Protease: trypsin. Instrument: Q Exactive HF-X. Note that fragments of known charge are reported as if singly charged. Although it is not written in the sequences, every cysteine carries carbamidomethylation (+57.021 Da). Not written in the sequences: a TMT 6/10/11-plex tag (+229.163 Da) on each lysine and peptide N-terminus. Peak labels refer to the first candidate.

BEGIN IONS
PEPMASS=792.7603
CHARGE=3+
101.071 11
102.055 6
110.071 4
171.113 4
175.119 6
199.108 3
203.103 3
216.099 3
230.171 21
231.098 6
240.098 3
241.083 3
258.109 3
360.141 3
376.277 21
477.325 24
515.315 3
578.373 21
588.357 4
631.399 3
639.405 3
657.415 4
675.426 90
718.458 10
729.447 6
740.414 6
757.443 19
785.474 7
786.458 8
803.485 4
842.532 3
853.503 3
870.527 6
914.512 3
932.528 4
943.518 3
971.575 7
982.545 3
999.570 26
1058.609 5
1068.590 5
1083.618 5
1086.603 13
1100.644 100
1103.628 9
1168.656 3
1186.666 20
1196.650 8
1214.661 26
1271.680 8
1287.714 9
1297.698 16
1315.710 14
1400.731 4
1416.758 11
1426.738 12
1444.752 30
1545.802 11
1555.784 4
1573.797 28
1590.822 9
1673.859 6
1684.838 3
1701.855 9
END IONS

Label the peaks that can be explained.
376.277 [y(1) +K], 477.325 [y(2) +T], 578.373 [y(3) +T], 675.426 [y(4) +P], 803.485 [y(5) +Q], 932.528 [y(6) +E], 515.315 [b(2) +RE], 757.443 [b(4) +LE], 870.527 [b(5) +I], 999.570 [b(6) +E], 1086.603 [b(7) +S], 1214.661 [b(8) +Q], 1315.710 [b(9) +T], 1444.752 [b(10) +E], 1573.797 [b(11) +E], 1701.855 [b(12) +Q], 657.415 [y(4)-H2O], 785.474 [y(5)-H2O], 786.458 [y(5)-NH3], 914.512 [y(6)-H2O], 740.414 [b(4)-NH3], 853.503 [b(5)-NH3], 982.545 [b(6)-NH3], 1068.590 [b(7)-H2O], 1196.650 [b(8)-H2O], 1297.698 [b(9)-H2O], 1426.738 [b(10)-H2O], 1555.784 [b(11)-H2O], 1684.838 [b(12)-NH3], 729.447 [a(4)], 842.532 [a(5)], 971.575 [a(6)], 1058.609 [a(7)], 1186.666 [a(8)], 1287.714 [a(9)], 1416.758 [a(10)], 1545.802 [a(11)], 1673.859 [a(12)], 171.113 [PT-CO internal], 199.108 [PT internal], 203.103 [TT internal], 216.099 [SQ internal], 231.098 [TE internal], 240.098 [EQ-H2O internal], 258.109 [EQ internal], 360.141 [TEE internal], 101.071 [immonium Q], 102.055 [immonium E], 230.171 [tag ion]

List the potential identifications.
RELEIESQTEEQPTTK
Confidence: firm, 99%

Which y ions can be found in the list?
y1, y2, y3, y4, y5 and y6.

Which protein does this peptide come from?
U3 small nucleolar RNA-associated protein 6 homolog (UTP6, Q9NYH9), residues 280 to 295.

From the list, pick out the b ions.
b2, b4, b5, b6, b7, b8, b9, b10, b11 and b12.